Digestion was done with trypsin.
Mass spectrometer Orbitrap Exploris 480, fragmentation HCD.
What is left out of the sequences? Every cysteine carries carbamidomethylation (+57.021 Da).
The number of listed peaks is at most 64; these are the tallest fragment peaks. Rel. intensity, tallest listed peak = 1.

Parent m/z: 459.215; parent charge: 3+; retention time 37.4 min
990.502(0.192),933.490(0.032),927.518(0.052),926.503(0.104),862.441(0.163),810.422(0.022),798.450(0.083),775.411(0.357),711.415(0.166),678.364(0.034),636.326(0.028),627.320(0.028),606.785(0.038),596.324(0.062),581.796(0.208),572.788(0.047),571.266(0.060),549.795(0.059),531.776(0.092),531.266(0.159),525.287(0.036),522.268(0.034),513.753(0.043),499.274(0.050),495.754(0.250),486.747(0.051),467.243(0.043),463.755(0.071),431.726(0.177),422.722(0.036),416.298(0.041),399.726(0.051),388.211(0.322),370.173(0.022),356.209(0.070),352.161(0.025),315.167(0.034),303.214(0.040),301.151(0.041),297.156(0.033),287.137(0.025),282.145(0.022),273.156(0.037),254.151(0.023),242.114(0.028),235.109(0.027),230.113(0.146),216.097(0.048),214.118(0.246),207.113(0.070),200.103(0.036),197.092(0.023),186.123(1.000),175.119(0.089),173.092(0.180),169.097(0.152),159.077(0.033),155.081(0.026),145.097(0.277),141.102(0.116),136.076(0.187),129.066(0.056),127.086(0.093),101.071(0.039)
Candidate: YADSEDVAHVNR
Posterior probability: 0.90
Explained intensity: 10%
Backbone bonds with an ion: 7 of 11
Measured neutral mass: 1374.623 Da
Residues whose order the peaks leave open: S4-E5, D6-V7, H9-N11
Peak labels: imm(Y) at 136.08; y1 at 175.12; a2 at 207.11; y5 at 596.32; y10++ at 571.27; y9++ at 513.75; y11++ at 606.79; y4 at 525.29; y6-NH3 at 678.36; b2 at 235.11; y7 at 810.42
Probable second peptide in the scan: NVTAGASPM[Oxidation]DIKR [z=3] - b2 at 214.12; y2 at 303.21; b3 at 315.17; y3 at 416.30; y6 at 775.41; y7 at 862.44; y9 at 990.50